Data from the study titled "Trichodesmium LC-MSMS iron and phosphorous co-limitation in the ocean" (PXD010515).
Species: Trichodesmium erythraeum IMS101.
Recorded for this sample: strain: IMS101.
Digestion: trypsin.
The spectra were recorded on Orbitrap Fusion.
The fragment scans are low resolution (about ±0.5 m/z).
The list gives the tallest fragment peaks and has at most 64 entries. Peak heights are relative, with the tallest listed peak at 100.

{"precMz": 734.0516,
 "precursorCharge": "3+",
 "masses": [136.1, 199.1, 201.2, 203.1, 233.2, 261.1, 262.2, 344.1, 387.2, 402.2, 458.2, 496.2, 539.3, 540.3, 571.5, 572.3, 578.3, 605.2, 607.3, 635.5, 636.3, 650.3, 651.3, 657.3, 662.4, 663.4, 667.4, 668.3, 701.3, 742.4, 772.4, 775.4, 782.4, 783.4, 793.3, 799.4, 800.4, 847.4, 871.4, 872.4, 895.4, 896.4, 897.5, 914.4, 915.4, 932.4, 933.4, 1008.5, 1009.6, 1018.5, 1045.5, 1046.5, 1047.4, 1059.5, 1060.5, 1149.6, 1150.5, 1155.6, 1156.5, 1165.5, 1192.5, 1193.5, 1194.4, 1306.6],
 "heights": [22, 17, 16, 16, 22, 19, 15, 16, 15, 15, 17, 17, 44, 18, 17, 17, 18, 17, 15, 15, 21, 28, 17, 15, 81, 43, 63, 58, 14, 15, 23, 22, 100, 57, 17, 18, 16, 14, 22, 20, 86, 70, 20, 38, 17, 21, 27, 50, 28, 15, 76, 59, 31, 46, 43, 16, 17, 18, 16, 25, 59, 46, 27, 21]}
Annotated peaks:
- y3, 402.2
- y4, 539.3
- y5, 667.4
- y6, 782.4
- y7, 895.4
- y8, 1008.5
- y9, 1155.6
- y9²⁺, 578.3
- y13²⁺, 793.3
- y14²⁺, 871.4
- y16³⁺, 657.3
- b8, 932.4
- b9, 1045.5
- b10, 1192.5
- y5-NH3, 650.3
- b8-H2O, 914.4
- a2, 203.1
- b12-NH3²⁺ or b12-H2O²⁺, 701.3
- y4+i, 540.3
- y6+i, 783.4
- b8-H2O+i, 915.4
- y8+i, 1009.6
- b9+i, 1046.5
- y9+i, 1156.5
- b10+i, 1193.5
Peptide call: TEDLRDTTLFLLDQHNLR [0.98]
PTMs: none
Monoisotopic mass: 2199.1284 Da
Share of listed intensity explained: 49%
Cleavages seen: 11 of 17
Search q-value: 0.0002
Protein match: FCP1 homology domain-containing protein (Tery_3107, Q10ZT4)
Position in protein: 58-75
Protein's organism: Trichodesmium erythraeum
Neutral mass: 2199.133 Da
Order not fixed by the main ion series: T1-E2, D3-L4, D6-T8, N16-R18